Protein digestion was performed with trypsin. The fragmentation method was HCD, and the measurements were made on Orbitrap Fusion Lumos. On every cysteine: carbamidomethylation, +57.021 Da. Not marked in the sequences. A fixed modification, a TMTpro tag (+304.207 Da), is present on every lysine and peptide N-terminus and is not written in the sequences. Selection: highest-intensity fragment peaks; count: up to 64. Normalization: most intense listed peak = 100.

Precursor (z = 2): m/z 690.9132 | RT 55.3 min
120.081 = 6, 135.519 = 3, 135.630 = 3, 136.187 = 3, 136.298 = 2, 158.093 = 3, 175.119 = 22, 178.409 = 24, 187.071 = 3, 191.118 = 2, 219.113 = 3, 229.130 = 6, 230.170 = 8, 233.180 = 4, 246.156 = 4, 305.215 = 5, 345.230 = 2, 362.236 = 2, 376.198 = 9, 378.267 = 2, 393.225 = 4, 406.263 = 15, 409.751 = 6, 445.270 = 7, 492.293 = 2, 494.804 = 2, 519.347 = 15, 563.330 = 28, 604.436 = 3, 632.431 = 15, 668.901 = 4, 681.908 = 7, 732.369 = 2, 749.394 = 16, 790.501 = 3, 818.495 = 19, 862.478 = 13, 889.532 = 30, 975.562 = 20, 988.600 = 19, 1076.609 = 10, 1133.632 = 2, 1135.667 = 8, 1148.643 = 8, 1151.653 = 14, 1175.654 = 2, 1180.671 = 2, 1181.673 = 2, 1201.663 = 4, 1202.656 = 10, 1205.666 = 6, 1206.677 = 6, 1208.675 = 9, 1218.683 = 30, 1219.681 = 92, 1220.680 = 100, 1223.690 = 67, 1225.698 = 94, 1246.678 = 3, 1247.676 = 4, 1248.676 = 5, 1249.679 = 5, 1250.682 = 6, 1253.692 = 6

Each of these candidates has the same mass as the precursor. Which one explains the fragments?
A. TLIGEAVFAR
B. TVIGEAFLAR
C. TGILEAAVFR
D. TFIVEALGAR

A, namely TLIGEAVFAR.

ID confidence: 99%
Fragment assignments: 889.532 = b6 | 563.330 = y5 | 175.119 = y1 | 975.562 = y9 | 818.495 = b5 | 988.600 = b7 | 749.394 = y7 | 406.263 = b1 | 519.347 = b2 | 632.431 = b3 | 862.478 = y8 | 376.198 = y3-NH3 | 1135.667 = b8 | 681.908 = parent-H2O^2 | 120.081 = imm. F | 229.130 = y2-NH3 | 305.215 = tag ion | 393.225 = y3 | 246.156 = y2 | 158.093 = y1-NH3 | 790.501 = a5 | 604.436 = a3 | 492.293 = y4 | 378.267 = a1 | 732.369 = y7-NH3